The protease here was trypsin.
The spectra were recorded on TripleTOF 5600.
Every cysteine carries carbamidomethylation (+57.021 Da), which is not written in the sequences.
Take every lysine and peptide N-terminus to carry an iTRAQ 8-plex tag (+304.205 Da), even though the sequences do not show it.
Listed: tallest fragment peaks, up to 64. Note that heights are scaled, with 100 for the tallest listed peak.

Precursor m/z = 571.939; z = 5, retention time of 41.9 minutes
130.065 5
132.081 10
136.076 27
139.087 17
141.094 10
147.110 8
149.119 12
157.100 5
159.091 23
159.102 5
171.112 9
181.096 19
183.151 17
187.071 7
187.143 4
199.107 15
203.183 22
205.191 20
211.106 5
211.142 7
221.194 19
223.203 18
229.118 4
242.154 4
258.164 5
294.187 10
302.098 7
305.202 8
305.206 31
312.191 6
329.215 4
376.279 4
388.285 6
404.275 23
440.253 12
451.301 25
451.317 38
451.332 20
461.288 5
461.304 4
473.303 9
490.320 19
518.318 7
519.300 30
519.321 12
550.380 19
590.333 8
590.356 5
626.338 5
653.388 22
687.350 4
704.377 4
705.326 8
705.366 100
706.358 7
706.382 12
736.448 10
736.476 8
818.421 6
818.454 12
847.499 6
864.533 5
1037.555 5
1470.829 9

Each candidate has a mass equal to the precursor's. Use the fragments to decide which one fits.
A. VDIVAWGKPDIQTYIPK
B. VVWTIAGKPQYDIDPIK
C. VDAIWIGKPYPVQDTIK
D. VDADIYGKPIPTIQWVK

The answer is VDADIYGKPIPTIQWVK, option D. Tally of matched b and y ions: 3 for A, 2 for B, 4 for C and 10 for D.

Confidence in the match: almost certain, 99%
Annotated peaks: 136.076 [imm. Y], 159.091 [imm. W], 302.098 [internal-DAD], 312.191 [internal-IPT], 376.279 [a1], 404.275 [b1], 451.317 [y1], 519.300 [b2], 550.380 [y2], 590.356 [b3], 653.388 [internal-YGK], 687.350 [b4-H2O], 705.366 [b4], 736.476 [y3], 818.454 [b5], 847.499 [y4-NH3], 864.533 [y4], 1470.829 [b8]